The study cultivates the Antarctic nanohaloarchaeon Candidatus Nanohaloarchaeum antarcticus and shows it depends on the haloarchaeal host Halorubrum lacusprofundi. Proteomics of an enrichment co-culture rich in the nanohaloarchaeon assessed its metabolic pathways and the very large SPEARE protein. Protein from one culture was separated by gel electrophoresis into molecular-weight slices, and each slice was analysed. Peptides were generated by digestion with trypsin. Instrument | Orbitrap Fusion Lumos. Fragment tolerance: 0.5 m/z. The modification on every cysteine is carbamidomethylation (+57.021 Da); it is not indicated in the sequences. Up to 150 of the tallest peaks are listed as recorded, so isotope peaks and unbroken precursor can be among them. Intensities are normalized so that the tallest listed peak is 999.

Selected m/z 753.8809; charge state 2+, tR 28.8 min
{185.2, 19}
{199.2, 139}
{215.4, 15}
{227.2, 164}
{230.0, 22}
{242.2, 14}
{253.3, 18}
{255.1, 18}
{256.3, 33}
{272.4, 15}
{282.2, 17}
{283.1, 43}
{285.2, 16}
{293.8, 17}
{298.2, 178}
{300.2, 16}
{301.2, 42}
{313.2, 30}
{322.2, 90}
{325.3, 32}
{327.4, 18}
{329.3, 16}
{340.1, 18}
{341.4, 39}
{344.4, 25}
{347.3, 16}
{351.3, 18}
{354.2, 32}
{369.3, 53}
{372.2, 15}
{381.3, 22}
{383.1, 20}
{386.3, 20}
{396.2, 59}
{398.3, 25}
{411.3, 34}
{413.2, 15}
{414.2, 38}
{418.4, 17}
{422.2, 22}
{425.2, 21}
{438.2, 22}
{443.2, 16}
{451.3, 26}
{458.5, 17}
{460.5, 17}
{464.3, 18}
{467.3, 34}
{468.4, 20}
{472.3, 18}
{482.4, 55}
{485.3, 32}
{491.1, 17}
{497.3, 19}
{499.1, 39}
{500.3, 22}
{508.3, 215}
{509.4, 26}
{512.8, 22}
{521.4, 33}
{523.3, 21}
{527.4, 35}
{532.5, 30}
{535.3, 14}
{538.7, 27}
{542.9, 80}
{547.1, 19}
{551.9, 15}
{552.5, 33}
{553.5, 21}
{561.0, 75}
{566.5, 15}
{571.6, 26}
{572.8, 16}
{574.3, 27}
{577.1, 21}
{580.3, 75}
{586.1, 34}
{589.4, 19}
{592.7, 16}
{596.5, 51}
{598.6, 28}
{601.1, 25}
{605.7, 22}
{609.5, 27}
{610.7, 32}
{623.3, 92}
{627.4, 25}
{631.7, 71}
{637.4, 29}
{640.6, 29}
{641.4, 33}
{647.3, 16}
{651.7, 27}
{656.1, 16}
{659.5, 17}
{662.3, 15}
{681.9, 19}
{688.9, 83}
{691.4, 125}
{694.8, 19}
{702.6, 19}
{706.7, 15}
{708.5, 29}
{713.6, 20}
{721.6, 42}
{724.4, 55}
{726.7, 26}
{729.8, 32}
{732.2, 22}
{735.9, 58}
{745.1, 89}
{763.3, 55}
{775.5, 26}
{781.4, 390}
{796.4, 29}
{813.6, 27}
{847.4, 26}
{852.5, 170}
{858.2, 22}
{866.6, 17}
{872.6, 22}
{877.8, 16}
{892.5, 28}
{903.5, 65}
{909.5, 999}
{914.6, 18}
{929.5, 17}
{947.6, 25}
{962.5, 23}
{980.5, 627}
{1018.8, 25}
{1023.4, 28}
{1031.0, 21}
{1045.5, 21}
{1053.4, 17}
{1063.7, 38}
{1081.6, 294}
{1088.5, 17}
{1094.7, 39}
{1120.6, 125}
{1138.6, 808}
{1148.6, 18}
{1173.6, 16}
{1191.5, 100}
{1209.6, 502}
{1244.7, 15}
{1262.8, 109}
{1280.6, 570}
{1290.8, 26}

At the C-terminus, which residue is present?
The residue is arginine (R).

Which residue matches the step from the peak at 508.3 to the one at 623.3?
The match is aspartate (D): gap 115.0, residue mass 115.0.

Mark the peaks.
199.2: a2
227.2: b2
298.2: b3
322.2: y2
341.4: a4
369.3: b4
398.3: a5
451.3: y3
508.3: y4
527.4: b6
623.3: y5
627.4: a8
637.4: b8-H2O
708.5: b9-H2O
724.4: y6
745.1: precursor-H2O²⁺
763.3: y7-H2O
781.4: y7
852.5: y8
909.5: y9
962.5: y10-H2O
980.5: y10
1081.6: y11
1120.6: y12-H2O
1138.6: y12
1191.5: y13-H2O
1209.6: y13
1280.6: y14

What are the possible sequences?
* LLAAGTAGAGTDGEFR, 99%

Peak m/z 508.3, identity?
The ion observed at m/z 508.3 is y4. It represents the last 4 residues (GEFR), charge 1+.

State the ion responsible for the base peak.
At m/z 909.5: y9, corresponding to the last 9 residues (GAGTDGEFR), charge 1+.

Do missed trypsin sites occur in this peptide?
Zero.